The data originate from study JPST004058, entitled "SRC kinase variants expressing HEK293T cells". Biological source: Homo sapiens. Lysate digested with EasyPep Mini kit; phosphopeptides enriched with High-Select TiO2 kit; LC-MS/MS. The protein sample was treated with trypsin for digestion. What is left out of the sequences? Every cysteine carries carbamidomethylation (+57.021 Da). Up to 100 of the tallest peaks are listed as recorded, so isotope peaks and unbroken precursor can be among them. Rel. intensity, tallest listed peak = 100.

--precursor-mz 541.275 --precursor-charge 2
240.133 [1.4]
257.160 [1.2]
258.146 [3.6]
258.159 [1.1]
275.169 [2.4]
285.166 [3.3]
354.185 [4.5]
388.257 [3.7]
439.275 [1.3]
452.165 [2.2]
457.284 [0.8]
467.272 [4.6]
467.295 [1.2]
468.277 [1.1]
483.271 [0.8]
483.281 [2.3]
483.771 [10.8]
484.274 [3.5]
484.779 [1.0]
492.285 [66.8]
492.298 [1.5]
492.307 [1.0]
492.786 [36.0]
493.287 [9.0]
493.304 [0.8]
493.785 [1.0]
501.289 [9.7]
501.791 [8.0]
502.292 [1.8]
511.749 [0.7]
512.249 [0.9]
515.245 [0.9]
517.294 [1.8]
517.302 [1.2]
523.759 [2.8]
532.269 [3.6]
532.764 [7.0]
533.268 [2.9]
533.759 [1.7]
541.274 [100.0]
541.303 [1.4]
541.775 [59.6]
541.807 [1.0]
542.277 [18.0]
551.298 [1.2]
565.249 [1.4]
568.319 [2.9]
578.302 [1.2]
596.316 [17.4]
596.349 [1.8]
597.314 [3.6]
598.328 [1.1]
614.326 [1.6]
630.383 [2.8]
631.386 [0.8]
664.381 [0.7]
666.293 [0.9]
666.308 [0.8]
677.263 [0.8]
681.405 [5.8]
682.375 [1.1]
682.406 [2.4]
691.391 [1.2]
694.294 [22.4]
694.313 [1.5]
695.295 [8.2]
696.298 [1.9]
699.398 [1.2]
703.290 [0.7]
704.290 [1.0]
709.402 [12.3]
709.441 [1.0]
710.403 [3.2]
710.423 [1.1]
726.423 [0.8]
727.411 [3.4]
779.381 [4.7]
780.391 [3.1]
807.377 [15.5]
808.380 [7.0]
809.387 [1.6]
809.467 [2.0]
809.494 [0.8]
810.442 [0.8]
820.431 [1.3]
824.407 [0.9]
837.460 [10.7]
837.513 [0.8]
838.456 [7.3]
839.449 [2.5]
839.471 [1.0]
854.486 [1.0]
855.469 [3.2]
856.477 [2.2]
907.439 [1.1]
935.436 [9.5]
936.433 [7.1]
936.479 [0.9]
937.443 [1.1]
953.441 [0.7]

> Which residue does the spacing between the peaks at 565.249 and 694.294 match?
Delta = 129.045; match: glutamate (E) (residue mass 129.043).

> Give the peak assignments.
* 275.17 = y2
* 388.26 = y3
* 517.29 = y4
* 630.38 = y5
* 285.17 = b2
* 452.17 = b3
* 565.25 = b4
* 694.29 = b5
* 807.38 = b6
* 935.44 = b7
* 257.16 = y2-H2O
* 258.15 = y2-NH3
* 699.40 = y6-H3PO4
* 779.38 = y6-H2O
* 907.44 = y7-H2O
* 354.19 = b3-H3PO4
* 467.27 = b4-H3PO4
* 596.32 = b5-H3PO4
* 677.26 = b5-NH3
* 709.40 = b6-H3PO4
* 837.46 = b7-H3PO4
* 666.29 = a5
* 492.29 = precursor-H3PO4^2
* 532.27 = precursor-H2O^2
* 532.76 = precursor-NH3^2
* 541.27 = precursor^2
* 484.27 = int(LELQ)
* 468.28 = b4-H3PO4+i
* 492.79 = precursor-H3PO4^2+i
* 493.29 = precursor-H3PO4^2+2i
* 493.79 = precursor-H3PO4^2+3i
* 533.27 = precursor-NH3^2+i
* 541.78 = precursor^2+i
* 542.28 = precursor^2+2i
* 597.31 = b5-H3PO4+i
* 631.39 = y5+i
* 695.30 = b5+i
* 696.30 = b5+2i
* 710.40 = b6-H3PO4+i
* 780.39 = y6-H2O+i
* 808.38 = b6+i
* 809.39 = b6+2i
* 838.46 = b7-H3PO4+i
* 936.43 = b7+i
* 937.44 = b7+2i

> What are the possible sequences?
1. RQS(ph)LELQK (prob. 99%)

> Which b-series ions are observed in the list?
b2, b3, b4, b5, b6 and b7.

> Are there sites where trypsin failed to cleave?
No cut occurred after R1, so the count is 1.